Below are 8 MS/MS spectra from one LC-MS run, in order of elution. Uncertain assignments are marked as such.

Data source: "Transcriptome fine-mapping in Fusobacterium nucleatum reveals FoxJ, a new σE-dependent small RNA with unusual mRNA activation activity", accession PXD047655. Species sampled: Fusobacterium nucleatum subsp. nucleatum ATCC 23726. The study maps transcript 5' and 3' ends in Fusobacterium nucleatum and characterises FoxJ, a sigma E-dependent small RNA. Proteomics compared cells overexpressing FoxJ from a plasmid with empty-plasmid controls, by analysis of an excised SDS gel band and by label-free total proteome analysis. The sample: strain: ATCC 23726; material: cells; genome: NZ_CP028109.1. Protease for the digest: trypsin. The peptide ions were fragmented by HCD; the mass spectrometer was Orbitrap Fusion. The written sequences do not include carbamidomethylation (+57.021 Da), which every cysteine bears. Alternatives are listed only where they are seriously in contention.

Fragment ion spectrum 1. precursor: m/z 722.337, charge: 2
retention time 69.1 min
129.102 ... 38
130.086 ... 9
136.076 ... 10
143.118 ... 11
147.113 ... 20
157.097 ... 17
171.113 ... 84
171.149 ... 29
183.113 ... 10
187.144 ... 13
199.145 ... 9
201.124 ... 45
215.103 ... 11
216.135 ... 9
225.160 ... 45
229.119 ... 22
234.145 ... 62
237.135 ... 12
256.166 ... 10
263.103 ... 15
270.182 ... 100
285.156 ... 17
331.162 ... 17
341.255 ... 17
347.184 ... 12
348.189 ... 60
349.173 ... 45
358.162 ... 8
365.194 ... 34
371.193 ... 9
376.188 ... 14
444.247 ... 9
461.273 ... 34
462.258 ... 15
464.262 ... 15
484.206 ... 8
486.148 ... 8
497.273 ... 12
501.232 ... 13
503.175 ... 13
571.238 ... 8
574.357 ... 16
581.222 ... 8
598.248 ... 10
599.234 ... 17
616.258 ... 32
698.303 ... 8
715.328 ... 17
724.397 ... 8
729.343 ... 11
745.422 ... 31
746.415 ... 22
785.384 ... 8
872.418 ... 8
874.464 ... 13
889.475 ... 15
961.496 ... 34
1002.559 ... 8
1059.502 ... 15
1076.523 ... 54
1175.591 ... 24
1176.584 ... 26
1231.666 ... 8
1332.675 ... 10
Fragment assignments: 129.102 -> y1-H2O, 130.086 -> y1-NH3, 136.076 -> imm. Y, 147.113 -> y1, 201.124 -> a2, 229.119 -> b2, 358.162 -> b3, 785.384 -> y6, 872.418 -> y7
Possible sequences:
1. DLEVDSPYNTYK (prob. 0.90)
Another precursor seems to contribute: IGVVDSEGNLINSK (2+), giving 171.113 -> b2, 234.145 -> y2, 270.182 -> b3, 348.189 -> y3, 461.273 -> y4, 574.357 -> y5, 745.422 -> y7, 874.464 -> y8, 961.496 -> y9, 1076.523 -> y10, 1175.591 -> y11

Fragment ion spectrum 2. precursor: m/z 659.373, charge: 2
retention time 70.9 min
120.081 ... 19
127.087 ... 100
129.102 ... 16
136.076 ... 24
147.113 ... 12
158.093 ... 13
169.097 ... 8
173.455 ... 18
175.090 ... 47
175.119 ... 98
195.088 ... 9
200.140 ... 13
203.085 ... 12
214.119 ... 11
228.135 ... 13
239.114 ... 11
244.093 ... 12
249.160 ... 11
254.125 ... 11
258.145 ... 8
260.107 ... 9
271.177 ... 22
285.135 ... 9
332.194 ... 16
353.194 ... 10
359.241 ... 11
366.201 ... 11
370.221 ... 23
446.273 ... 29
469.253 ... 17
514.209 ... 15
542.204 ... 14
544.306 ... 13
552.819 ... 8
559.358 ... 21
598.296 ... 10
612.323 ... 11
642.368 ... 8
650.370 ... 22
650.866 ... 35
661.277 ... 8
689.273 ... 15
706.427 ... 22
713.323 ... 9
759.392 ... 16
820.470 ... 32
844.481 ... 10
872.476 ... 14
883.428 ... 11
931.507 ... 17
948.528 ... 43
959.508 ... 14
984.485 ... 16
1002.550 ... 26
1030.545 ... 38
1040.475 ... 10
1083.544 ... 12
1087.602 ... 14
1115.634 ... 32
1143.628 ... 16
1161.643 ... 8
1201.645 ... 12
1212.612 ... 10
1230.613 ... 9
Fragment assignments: 120.081 -> imm. F, 158.093 -> y1-NH3, 175.119 -> y1, 214.119 -> b2, 271.177 -> y2-NH3, 353.194 -> b3-NH3, 359.241 -> y3, 370.221 -> b3, 446.273 -> y4, 544.306 -> y9-NH3++, 552.819 -> y9++, 559.358 -> y5, 612.323 -> b5, 650.370 -> parent-H2O++, 650.866 -> parent-NH3++, 706.427 -> y6, 759.392 -> b6, 820.470 -> y7, 844.481 -> a7, 872.476 -> b7, 931.507 -> y8-NH3, 948.528 -> y8, 959.508 -> b8, 1002.550 -> a9, 1030.545 -> b9, 1087.602 -> y9-NH3, 1115.634 -> a10, 1143.628 -> b10, 1201.645 -> y10-NH3
Possible sequences:
1. VNRQNFLSAIR (prob. 0.99)
Another precursor seems to contribute: AMGMDTHFVTGLDEHGQK (3+), giving 147.113 -> y1, 203.085 -> b2, 260.107 -> b3, 332.194 -> y3, 469.253 -> y4, 598.296 -> y5, 713.323 -> y6, 883.428 -> y8, 1083.544 -> y10, 1230.613 -> y11

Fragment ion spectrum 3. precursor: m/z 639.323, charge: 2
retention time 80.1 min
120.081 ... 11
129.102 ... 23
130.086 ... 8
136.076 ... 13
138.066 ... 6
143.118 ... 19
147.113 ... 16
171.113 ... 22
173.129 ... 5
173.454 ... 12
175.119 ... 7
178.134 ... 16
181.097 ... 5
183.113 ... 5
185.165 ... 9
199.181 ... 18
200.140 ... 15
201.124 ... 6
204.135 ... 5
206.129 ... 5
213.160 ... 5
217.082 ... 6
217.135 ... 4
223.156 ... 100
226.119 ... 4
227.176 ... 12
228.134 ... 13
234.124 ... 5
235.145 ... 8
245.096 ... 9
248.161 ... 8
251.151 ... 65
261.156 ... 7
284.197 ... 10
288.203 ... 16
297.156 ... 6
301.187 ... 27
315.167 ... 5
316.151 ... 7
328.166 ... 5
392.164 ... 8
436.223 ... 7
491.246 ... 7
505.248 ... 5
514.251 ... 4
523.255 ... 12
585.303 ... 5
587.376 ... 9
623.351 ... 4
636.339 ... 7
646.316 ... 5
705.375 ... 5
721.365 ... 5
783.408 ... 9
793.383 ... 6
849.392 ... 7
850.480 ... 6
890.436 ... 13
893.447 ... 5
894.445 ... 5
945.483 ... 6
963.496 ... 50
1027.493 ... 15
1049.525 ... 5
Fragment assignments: 120.081 -> imm. F, 129.102 -> y1-H2O, 130.086 -> y1-NH3, 147.113 -> y1, 223.156 -> a2, 248.161 -> y2, 251.151 -> b2, 392.164 -> internal-PM(ox)F, 436.223 -> y4, 505.248 -> y5-H2O, 514.251 -> y9++, 523.255 -> y5, 636.339 -> y6, 783.408 -> y7, 963.496 -> y9-CH4SO, 1027.493 -> y9
Possible sequences:
1. HLPM(ox)FLSGMTK (prob. 0.99)

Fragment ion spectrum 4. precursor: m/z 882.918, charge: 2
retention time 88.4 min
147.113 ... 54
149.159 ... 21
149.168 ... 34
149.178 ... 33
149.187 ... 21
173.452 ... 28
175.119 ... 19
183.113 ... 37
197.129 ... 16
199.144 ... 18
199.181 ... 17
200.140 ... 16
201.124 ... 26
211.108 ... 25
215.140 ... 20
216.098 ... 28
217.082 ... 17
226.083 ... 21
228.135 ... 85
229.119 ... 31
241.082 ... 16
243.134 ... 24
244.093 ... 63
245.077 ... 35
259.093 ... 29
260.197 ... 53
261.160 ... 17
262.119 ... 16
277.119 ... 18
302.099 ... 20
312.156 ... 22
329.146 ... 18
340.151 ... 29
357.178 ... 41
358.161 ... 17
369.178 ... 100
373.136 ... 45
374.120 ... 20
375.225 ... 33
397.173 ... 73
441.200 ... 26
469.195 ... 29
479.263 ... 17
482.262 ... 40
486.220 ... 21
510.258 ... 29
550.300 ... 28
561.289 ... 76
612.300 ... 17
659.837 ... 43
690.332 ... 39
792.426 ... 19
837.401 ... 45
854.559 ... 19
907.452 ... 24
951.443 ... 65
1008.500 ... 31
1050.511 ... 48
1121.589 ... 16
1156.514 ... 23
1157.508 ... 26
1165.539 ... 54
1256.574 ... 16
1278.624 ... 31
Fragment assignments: 147.113 -> y1, 200.140 -> a2, 211.108 -> b2-NH3, 228.135 -> b2, 260.197 -> y2, 302.099 -> internal-GED, 329.146 -> internal-DVN, 340.151 -> b3-NH3, 357.178 -> b3, 358.161 -> internal-ELD, 373.136 -> internal-NEE, 375.225 -> y3, 469.195 -> b4-NH3, 486.220 -> b4, 561.289 -> y5, 690.332 -> y6, 837.401 -> y7, 951.443 -> y8, 1050.511 -> y9, 1165.539 -> y10, 1278.624 -> y11
Possible sequences:
1. INEELDVNFEGEDLK isolated at M+1 (prob. 0.90)

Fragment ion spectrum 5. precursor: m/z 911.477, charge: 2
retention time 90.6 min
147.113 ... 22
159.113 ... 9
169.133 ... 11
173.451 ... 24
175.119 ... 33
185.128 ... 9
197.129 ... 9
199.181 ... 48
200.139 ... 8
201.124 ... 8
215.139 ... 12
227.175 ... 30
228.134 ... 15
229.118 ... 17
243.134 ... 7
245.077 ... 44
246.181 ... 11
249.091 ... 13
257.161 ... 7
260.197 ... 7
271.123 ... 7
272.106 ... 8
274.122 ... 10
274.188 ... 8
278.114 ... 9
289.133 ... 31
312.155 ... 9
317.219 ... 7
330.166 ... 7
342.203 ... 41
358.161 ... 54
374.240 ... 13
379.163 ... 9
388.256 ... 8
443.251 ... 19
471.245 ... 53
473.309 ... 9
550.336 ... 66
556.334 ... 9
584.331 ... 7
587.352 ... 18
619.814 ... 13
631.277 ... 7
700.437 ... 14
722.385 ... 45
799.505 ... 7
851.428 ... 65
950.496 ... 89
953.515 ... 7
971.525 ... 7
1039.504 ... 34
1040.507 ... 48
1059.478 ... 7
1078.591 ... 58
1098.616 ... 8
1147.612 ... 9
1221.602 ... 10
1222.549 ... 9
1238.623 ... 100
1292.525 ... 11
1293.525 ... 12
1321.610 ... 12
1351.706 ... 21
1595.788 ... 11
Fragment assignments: 175.119 -> y1, 199.181 -> a2, 201.124 -> internal-LD-CO, 215.139 -> internal-EI-CO, 227.175 -> b2, 229.118 -> internal-LD, 243.134 -> internal-EI, 245.077 -> internal-DE, 257.161 -> y2-NH3, 274.122 -> internal-IC, 274.188 -> y2, 289.133 -> internal-CK, 342.203 -> b3, 358.161 -> internal-LDE, 443.251 -> a4, 471.245 -> b4, 550.336 -> y4, 556.334 -> a5, 584.331 -> b5, 619.814 -> y10++, 722.385 -> y6, 851.428 -> y7, 950.496 -> y8, 953.515 -> b8-H2O, 971.525 -> b8, 1078.591 -> y9, 1221.602 -> y10-NH3, 1238.623 -> y10, 1351.706 -> y11, 1595.788 -> y13
Possible sequences:
1. LLDEICKVEGDYIVR (prob. 0.99)

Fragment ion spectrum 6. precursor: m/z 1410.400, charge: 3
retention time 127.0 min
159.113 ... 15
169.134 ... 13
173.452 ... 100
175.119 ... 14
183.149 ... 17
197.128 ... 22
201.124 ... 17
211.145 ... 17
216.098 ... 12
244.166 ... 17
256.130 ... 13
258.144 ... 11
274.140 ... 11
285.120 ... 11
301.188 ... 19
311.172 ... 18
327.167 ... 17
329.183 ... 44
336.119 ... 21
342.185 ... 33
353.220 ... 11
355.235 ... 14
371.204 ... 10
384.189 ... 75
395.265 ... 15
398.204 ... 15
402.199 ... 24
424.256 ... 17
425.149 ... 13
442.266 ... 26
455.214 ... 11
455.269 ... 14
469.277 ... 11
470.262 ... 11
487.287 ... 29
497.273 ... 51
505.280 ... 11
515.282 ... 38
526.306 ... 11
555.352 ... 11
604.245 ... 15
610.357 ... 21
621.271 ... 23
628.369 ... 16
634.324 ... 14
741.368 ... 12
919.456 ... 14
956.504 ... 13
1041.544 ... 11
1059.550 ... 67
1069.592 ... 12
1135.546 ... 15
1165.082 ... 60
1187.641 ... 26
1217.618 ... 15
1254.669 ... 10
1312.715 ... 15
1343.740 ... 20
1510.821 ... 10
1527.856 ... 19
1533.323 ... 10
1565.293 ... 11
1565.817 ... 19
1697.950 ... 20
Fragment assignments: 159.113 -> a2, 216.098 -> internal-SAG, 256.130 -> b3-H2O, 258.144 -> internal-VSA, 274.140 -> b3, 311.172 -> internal-QTV-H2O, 327.167 -> b4-H2O, 329.183 -> internal-QTV, 355.235 -> internal-AGII, 384.189 -> b5-H2O, 402.199 -> b5, 425.149 -> internal-YM(ox)N, 455.214 -> internal-PEID, 487.287 -> a6, 497.273 -> b6-H2O, 505.280 -> y4, 515.282 -> b6, 610.357 -> b7-H2O, 621.271 -> internal-PVYM(ox)N, 628.369 -> b7, 634.324 -> y5, 1041.544 -> y9-H2O, 1059.550 -> y9, 1187.641 -> y10, 1254.669 -> y23++, 1343.740 -> y12, 1510.821 -> y14-NH3, 1527.856 -> y14, 1697.950 -> y16
Possible sequences:
1. SVSAGIILSGSEPVYM(ox)NPEIDENLGIALGVKPQTVENMLK (prob. 0.90)

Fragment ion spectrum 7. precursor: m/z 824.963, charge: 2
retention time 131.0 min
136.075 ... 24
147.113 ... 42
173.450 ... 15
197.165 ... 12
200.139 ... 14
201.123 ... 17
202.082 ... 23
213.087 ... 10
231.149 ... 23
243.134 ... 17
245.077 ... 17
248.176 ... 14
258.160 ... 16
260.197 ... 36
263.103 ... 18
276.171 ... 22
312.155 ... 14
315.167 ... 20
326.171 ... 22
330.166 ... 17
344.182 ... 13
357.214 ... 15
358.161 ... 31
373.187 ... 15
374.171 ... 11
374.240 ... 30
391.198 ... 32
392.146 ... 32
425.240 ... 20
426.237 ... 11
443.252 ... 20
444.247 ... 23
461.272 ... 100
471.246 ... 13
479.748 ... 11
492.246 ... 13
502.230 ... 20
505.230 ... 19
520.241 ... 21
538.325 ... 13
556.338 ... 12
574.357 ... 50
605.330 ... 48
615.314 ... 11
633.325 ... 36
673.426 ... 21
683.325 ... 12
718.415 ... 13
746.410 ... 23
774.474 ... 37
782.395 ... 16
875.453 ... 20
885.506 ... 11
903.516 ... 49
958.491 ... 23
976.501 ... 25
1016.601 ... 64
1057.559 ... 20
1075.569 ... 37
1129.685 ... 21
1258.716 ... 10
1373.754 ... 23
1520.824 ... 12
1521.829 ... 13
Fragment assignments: 147.113 -> y1, 201.123 -> internal-TV, 202.082 -> internal-SN, 243.134 -> internal-EI, 245.077 -> internal-DE, 248.176 -> a2, 258.160 -> b2-H2O, 260.197 -> y2, 263.103 -> internal-FD, 276.171 -> b2, 312.155 -> internal-ETV-H2O, 315.167 -> internal-ISN, 326.171 -> internal-IET-H2O, 330.166 -> internal-ETV, 344.182 -> internal-IET, 357.214 -> y3-NH3, 358.161 -> internal-DEI, 373.187 -> b3-H2O, 374.171 -> b3-NH3, 374.240 -> y3, 391.198 -> b3, 392.146 -> internal-FDE, 443.252 -> y8-H2O++, 444.247 -> y4-NH3, 461.272 -> y4, 471.246 -> internal-DEII, 479.748 -> b8-H2O++, 492.246 -> a4, 502.230 -> b4-H2O, 505.230 -> internal-FDEI, 520.241 -> b4, 574.357 -> y5, 605.330 -> a5, 615.314 -> b5-H2O, 633.325 -> b5, 673.426 -> y6, 718.415 -> a6, 746.410 -> b6, 774.474 -> y7, 875.453 -> b7, 885.506 -> y8-H2O, 903.516 -> y8, 958.491 -> b8-H2O, 976.501 -> b8, 1016.601 -> y9, 1057.559 -> b9-H2O, 1075.569 -> b9, 1129.685 -> y10, 1258.716 -> y11, 1373.754 -> y12, 1520.824 -> y13, 1521.829 -> y13 M+1
Possible sequences:
1. KFDEIIETVISNLK (prob. 0.99)

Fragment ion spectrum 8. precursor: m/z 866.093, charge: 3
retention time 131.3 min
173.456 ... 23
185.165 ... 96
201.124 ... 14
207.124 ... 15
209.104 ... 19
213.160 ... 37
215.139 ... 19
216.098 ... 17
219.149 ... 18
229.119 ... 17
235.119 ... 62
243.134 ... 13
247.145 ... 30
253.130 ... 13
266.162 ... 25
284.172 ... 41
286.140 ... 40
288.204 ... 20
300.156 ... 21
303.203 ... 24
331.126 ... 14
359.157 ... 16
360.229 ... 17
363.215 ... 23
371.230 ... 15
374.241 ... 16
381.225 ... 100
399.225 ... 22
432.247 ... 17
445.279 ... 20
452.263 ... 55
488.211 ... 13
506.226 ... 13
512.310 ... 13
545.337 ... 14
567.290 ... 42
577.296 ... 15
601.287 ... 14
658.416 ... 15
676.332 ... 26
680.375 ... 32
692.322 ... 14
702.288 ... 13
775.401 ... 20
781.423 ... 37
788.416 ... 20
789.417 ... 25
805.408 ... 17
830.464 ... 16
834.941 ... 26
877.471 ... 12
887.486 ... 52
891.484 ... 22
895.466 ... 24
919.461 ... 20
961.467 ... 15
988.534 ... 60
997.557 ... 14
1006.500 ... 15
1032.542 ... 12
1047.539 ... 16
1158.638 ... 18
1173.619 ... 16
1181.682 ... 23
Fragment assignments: 288.204 -> y2, 577.296 -> y5, 692.322 -> y6, 805.408 -> y7, 1047.539 -> y9
Possible sequences:
1. AQENYLVDTDSSLLEIIDSSDLR (prob. 0.60)
Another precursor seems to contribute: FVLIAGPCVMESQELMDEVAGGIK (3+), giving 247.145 -> b2, 360.229 -> b3, 374.241 -> y4, 445.279 -> y5, 788.416 -> y8, 919.461 -> y9, 1032.542 -> y10